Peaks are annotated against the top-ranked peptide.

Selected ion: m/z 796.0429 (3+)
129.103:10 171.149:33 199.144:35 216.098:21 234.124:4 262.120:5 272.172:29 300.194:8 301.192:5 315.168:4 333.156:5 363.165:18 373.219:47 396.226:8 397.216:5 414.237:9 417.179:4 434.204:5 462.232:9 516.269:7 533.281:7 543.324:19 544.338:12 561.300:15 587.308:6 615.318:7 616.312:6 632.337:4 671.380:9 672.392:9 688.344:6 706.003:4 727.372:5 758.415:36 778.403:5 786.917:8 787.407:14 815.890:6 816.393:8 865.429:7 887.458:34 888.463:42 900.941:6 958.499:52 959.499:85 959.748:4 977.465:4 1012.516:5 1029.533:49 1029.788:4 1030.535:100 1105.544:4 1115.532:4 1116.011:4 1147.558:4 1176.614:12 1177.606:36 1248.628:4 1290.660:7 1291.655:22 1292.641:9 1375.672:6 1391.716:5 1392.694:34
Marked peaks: y15++ (815.890), y16++ +V (865.429), y17++ +A (900.941), y21++ (1115.532), a2 (129.103), y15++ isotope (816.393)
Proposed peptide: GVDANEAVAKCTGNYGRFDEAAK
Confidence: tentative
Looks chimeric with: VVTNFAAESQGITPR [z=2] - b2 (199.144), y2 (272.172), b3 (300.194), y3 (373.219), b4 (414.237), y5 (543.324), b5 (561.300), b6 (632.337), y6 (671.380), y7 (758.415), y8 (887.458), y9 (958.499), y10 (1029.533)

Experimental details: Source species: Akkermansia muciniphila ATCC BAA-835. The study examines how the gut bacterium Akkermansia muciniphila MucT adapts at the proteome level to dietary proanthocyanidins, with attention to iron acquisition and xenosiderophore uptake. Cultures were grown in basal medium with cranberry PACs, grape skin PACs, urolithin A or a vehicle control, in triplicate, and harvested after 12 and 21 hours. The sample: strain: MucT (ATCC BAA-835); material: cells; medium: basal medium; treatment: vehicle control; time: 21 h. The peptides come from proteins digested with trypsin. Instrument and fragmentation method: Orbitrap Exploris 480, HCD.